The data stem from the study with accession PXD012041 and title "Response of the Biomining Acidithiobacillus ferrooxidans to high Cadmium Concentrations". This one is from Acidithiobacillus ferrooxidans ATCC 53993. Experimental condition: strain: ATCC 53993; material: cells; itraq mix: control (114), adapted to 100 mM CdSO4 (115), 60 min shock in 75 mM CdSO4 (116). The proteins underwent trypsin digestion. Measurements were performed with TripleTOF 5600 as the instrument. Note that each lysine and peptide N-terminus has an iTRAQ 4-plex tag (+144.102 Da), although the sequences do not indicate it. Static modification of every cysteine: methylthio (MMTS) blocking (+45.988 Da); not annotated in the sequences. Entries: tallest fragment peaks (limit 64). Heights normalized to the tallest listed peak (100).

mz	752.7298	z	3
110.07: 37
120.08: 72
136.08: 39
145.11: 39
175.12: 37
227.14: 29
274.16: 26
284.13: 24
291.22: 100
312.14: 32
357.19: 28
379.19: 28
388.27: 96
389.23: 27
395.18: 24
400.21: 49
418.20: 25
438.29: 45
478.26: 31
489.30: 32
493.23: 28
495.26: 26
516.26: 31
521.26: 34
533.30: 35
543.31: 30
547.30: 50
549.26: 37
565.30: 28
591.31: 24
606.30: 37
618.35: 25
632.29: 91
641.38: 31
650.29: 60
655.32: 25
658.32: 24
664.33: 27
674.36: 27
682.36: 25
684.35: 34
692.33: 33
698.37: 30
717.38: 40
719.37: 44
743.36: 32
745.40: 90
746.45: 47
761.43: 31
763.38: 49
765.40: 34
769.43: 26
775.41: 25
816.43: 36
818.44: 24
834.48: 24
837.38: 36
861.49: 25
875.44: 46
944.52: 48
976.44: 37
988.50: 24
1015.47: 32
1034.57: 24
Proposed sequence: SFPGWVGFISPTAEFTPK
ID confidence: 90%
PTMs: only the fixed ones
Elemental formula: C104[13C]6H158N22[15N]2O27
Calculated monoisotopic mass: 2255.1870 Da
Matched intensity: 16%
Bond coverage: 5 of 17
Taxon: Acidithiobacillus ferrooxidans
Observed mass: 2255.168 Da
Fragment matches: y1 at 291.22, y2 at 388.27, y8 at 1034.57, y13²⁺ at 769.43, b5 at 719.37, b6 at 818.44, imm(F) at 120.08